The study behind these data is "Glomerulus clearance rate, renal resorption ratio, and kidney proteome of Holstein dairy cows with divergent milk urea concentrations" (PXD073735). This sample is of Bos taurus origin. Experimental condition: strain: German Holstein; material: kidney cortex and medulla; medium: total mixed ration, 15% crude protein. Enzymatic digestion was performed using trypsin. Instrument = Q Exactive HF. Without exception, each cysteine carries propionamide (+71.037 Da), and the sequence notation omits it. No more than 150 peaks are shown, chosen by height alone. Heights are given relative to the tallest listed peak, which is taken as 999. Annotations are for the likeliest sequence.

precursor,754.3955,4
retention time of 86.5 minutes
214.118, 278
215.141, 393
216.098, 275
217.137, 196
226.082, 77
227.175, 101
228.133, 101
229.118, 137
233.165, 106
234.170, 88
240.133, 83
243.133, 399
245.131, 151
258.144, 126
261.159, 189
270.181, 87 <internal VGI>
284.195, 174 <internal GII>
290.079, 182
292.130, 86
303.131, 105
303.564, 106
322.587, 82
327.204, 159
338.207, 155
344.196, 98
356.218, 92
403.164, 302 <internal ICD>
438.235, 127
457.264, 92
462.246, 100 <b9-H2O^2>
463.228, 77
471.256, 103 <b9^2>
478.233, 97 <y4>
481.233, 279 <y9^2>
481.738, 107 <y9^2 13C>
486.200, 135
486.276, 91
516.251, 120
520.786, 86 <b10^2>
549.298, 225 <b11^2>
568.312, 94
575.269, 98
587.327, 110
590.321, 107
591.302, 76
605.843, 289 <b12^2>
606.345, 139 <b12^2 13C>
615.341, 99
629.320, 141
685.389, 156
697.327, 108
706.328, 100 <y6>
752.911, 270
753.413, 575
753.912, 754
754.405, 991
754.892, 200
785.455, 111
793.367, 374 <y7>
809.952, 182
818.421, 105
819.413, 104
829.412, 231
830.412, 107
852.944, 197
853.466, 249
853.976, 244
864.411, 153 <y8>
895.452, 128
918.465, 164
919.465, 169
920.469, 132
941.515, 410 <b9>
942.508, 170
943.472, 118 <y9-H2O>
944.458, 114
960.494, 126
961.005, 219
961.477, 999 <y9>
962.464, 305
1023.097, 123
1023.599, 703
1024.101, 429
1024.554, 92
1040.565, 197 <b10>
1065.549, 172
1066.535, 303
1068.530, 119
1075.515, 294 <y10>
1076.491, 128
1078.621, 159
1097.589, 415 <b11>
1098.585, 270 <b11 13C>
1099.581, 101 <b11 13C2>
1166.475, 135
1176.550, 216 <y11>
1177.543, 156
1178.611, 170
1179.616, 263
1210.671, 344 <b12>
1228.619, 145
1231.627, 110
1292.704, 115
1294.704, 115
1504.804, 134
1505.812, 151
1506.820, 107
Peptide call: LGRPTLSSEVGIIICDITNPASLDEMAK
Confidence: 90%
Modified residues: only the fixed ones
Monoisotopic mass: 3013.5464 Da
Error: +2.1 ppm
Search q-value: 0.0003
Protein's organism: Bos taurus
Order not shown by the fragments: L1-E9, I13-I17, L23-D24, E25-K28
Likely interfering peptide: ELLFTVDSSVSQSIGGVILFHETLYQK/4 at m/z 753.40, with b2 243.133, b3 356.218, y3 438.235, b7 818.421, y7 918.465, y9 1178.611, y13 1504.804